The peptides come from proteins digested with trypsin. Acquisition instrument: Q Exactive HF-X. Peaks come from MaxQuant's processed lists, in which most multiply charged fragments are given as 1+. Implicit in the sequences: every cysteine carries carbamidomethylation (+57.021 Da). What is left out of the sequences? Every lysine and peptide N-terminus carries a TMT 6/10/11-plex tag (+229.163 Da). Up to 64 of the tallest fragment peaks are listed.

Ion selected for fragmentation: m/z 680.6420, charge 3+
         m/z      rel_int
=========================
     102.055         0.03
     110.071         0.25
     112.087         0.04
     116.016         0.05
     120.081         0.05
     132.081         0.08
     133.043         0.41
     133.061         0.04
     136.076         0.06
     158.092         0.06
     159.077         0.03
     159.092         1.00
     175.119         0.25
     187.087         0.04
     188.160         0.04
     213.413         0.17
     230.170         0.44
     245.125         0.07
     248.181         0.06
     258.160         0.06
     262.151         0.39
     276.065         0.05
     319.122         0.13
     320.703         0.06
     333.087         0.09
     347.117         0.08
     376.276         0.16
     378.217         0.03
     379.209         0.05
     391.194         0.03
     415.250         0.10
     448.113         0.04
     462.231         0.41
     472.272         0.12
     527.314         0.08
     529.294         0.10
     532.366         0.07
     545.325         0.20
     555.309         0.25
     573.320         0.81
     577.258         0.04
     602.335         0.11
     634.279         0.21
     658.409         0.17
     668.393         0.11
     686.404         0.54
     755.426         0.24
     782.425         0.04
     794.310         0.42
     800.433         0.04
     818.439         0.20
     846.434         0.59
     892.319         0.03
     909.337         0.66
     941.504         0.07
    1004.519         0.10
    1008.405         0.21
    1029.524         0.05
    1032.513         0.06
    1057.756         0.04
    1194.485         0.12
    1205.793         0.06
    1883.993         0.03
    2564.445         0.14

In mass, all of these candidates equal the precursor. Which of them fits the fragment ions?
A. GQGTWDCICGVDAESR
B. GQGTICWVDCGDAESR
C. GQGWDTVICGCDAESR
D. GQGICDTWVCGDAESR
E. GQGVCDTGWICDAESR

Answer: B
b and y ions matched: 8 for A, 16 for B, 9 for C, 9 for D and 7 for E.

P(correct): 99%
Labelled peaks: y1 at 175.119; y2 at 262.151; y3 at 391.194; y4 at 462.231; y5 at 577.258; y6 at 634.279; y7 at 794.310; y8 at 909.337; y9 at 1008.405; y10 at 1194.485; b2 at 415.250; b3 at 472.272; b4 at 573.320; b5 at 686.404; b6 at 846.434; b7 at 1032.513; y1-17 at 158.092; y2-17 at 245.125; y8-17 at 892.319; b4-18 at 555.309; b5-18 at 668.393; a4 at 545.325; a5 at 658.409; a6 at 818.439; a7 at 1004.519; internal GT at 159.077; internal DC at 276.065; internal CW-28 at 319.122; internal DCG at 333.087; internal CW at 347.117; internal DCGD at 448.113; immonium E at 102.055; immonium R-17 at 112.087; immonium C(cam) at 133.043; immonium W at 159.092; cleaved tag at 230.170